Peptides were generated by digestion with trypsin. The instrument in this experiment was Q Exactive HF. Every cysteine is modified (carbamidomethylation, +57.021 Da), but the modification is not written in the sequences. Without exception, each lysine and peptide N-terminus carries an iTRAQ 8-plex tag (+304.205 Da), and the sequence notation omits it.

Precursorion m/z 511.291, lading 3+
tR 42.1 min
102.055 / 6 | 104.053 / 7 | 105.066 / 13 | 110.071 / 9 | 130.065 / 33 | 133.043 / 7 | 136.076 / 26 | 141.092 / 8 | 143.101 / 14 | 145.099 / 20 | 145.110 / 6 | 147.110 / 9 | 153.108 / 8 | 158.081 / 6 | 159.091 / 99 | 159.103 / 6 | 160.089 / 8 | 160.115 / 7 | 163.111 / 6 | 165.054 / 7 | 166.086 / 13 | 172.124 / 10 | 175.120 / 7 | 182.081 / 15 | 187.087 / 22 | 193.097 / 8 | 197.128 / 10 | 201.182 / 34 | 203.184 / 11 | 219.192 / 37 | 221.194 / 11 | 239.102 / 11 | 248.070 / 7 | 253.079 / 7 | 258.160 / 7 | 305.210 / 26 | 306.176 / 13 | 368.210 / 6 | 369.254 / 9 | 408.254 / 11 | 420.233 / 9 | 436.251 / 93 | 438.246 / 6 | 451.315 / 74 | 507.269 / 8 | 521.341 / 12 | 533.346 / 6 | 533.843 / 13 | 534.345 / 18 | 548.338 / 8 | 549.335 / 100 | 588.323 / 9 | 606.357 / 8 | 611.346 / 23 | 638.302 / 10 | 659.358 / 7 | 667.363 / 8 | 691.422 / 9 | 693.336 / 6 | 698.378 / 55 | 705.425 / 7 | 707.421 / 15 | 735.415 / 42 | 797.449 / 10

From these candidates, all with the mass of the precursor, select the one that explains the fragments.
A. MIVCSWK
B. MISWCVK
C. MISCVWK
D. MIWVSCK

Option D.

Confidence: confident
Peak annotations: 104.053 [immonium M]; 133.043 [immonium C(cam)]; 159.091 [immonium W]; 248.070 [SC internal]; 305.210 [tag ion]; 306.176 [y2++]; 408.254 [a1+]; 436.251 [b1+]; 451.315 [y1+]; 521.341 [a2+]; 549.335 [b2+]; 611.346 [y2+]; 698.378 [y3+]; 707.421 [a3+]; 735.415 [b3+]; 797.449 [y4+]